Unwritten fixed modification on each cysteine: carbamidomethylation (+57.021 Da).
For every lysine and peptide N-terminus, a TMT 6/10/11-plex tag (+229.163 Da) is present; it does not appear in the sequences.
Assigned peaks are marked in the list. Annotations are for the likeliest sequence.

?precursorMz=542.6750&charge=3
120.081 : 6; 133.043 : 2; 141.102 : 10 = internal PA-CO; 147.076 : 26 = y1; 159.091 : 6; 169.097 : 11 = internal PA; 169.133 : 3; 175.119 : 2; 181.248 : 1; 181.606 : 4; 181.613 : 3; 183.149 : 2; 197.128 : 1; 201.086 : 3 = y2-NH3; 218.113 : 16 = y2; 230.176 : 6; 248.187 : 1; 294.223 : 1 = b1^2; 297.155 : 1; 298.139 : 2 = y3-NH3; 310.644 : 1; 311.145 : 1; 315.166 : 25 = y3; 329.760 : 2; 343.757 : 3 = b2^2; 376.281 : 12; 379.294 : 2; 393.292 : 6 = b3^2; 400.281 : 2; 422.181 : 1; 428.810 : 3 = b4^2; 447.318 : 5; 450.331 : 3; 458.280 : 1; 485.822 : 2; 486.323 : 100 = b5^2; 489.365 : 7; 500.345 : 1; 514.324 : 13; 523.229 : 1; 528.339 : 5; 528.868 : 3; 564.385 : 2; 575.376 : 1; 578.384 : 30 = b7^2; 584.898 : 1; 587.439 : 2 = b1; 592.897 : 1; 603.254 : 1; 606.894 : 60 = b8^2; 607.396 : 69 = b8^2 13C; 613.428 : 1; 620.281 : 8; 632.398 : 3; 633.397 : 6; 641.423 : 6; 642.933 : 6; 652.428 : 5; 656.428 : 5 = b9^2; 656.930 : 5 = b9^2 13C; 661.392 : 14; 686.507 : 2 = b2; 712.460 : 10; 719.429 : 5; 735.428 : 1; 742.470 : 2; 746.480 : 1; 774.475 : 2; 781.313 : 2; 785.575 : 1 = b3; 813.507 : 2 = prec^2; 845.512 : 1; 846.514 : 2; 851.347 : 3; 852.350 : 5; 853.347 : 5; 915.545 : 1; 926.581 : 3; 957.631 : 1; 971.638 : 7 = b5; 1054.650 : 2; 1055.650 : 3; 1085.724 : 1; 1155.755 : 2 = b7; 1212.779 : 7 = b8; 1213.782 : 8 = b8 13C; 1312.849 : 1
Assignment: KVVADIAGVPAQ
Confidence: secure, 99%
Other contenders: none in contention
Mods: only the fixed ones | Elemental formula: C68[13C]8H130N16[15N]2O20 | Theoretical neutral mass: 1624.9918 Da | Cleavages seen: 10 of 11 | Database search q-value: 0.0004 | Protein's organism: Escherichia coli | Neutral mass: 1625.003 Da | Termini: one end was not made by the enzyme | Residues whose order the peaks leave open: I6-A7

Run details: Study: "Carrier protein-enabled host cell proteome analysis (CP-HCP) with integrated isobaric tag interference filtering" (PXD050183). The sample was obtained from Escherichia coli. Sample conditions: strain: DH5-alpha; material: cell lysate digest; medium: LB broth. Protease for the digest: trypsin. Data were collected with HCD fragmentation on Orbitrap Fusion.